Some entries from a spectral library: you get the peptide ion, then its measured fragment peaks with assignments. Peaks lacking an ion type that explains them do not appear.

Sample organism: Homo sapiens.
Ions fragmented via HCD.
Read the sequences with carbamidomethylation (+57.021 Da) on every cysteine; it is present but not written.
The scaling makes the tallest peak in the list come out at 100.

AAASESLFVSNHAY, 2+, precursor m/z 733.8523
102.056 9 immonium E
110.072 19 immonium H
115.087 44 a2
120.081 28 immonium F
136.076 14 immonium Y
143.082 100 b2
159.077 22 internal-AS
199.072 15 internal-SE-H2O
201.124 11 internal-SL
209.105 16 internal-HA
212.103 13 internal-AAS-H2O
214.119 37 b3
217.082 24 internal-SE
230.114 9 internal-AAS
252.110 10 internal-NH
270.109 27 internal-ASE-H2O
283.142 19 b4-H2O
286.104 8 internal-SES-H2O
288.119 10 internal-ASE
301.153 19 b4
304.114 12 internal-SES
321.131 9 internal-SNH-H2O
339.141 20 internal-SNH
359.157 9 internal-AASE
390.178 39 y3
410.176 22 internal-SNHA
412.182 17 b5-H2O
430.194 8 b5
499.216 12 b6-H2O
504.222 18 y4
574.224 12 y5-NH3
591.254 62 y5
612.296 10 b7-H2O
690.322 52 y6
820.362 11 y7-NH3
837.391 74 y7
950.478 24 y8
1020.478 9 y9-NH3
1037.509 47 y9
1166.549 17 y10
1253.581 20 y11
Assignment confidence: near certain

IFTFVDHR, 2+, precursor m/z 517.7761
110.072 4 immonium H
120.081 43 immonium F
157.109 1 y1-H2O
175.119 18 y1
221.128 16 internal-FT-CO
231.112 4 internal-FT-H2O
233.165 55 a2
249.123 13 internal-FT
253.093 1 internal-DH
261.160 23 b2
263.642 1 y4 2+
294.170 5 y2-H2O
295.151 3 y2-NH3
312.178 100 y2
337.174 7 y5 2+
344.197 5 b3-H2O
362.209 5 b3
378.693 5 y6-H2O 2+
387.699 8 y6 2+
410.180 3 y3-NH3
427.205 11 y3
452.228 7 y7-H2O 2+
461.233 7 y7 2+
508.771 3 precursor-H2O 2+
509.262 3 precursor-NH3 2+
526.273 20 y4
655.334 1 y5-H2O
673.342 33 y5
774.390 85 y6
921.457 21 y7
Assignment confidence: near certain

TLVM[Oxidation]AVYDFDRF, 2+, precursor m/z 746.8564
166.086 40 y1
187.143 100 a2
191.083 7 internal-M[Oxidation]A-CO
215.138 63 b2
219.078 14 internal-M[Oxidation]A
247.110 14 internal-VM[Oxidation]
296.193 7 b3-H2O
314.203 8 b3
318.146 36 internal-VM[Oxidation]A
322.184 47 y2
584.282 55 y4
699.303 15 y5
862.367 66 y6
961.435 48 y7
1032.470 64 y8
1115.501 33 y9-CH4SO
Assignment confidence: near certain

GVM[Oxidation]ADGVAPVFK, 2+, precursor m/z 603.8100
120.081 6 immonium F
129.102 41 a2
130.086 7 y1-NH3
147.113 11 y1
157.097 32 b2
169.134 6 internal-PV-CO
191.085 25 internal-M[Oxidation]A-CO
197.128 8 internal-PV
219.080 28 internal-M[Oxidation]A
240.135 10 b3-CH4SO
268.166 3 internal-VAP
272.126 2 internal-DGV
276.170 3 y2-H2O
286.123 3 b3-H2O
294.181 43 y2
304.132 51 b3
334.107 17 internal-M[Oxidation]AD
343.161 3 internal-ADGV
344.197 8 internal-PVF
375.170 6 b4
391.128 2 internal-M[Oxidation]ADG
393.249 2 y3
415.233 3 internal-APVF
426.199 9 b5-CH4SO
472.186 3 b5-H2O
472.292 3 y4-H2O
490.193 7 b5
490.302 100 y4
493.769 27 y10-CH4SO 2+
516.762 3 y10-H2O 2+
525.771 9 y10 2+
561.340 58 y5
571.813 15 precursor-CH4SO 2+
660.410 11 y6
717.329 3 b8
717.430 74 y7
832.455 67 y8
903.493 76 y9
986.527 8 y10-CH4SO
Assignment confidence: very likely

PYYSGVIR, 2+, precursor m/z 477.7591
136.076 29 immonium Y
175.120 26 y1
233.130 66 a2
261.126 32 b2
271.177 2 y2-NH3
288.204 3 y2
444.295 12 y4
531.327 31 y5
694.392 100 y6
857.457 66 y7
Assignment confidence: near certain

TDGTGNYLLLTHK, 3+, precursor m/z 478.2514
110.071 19 immonium H
129.102 15 y1-H2O
130.086 8 y1-NH3
136.075 59 immonium Y
147.113 11 y1
159.076 10 internal-GT
173.055 6 internal-DG
189.086 33 a2
199.070 6 b2-H2O
217.081 33 b2
239.113 23 internal-TH
266.160 21 y2-H2O
274.103 6 b3
284.170 33 y2
330.139 6 internal-GTGN
335.133 8 internal-GNY
352.197 8 internal-LTH
367.208 6 y3-H2O
385.218 48 y3
465.278 8 internal-LLTH
480.292 11 y4-H2O
498.302 58 y4
501.290 7 y8 2+
528.203 13 b6-H2O
529.801 14 y9 2+
546.214 13 b6
593.377 11 y5-H2O
600.328 9 y11-NH3 2+
608.836 16 y11 2+
611.386 100 y5
657.349 6 y12-H2O 2+
666.351 8 y12 2+
691.268 16 b7-H2O
709.279 12 b7
724.469 46 y6
887.532 22 y7
1001.578 7 y8
1058.595 15 y9
Assignment confidence: near certain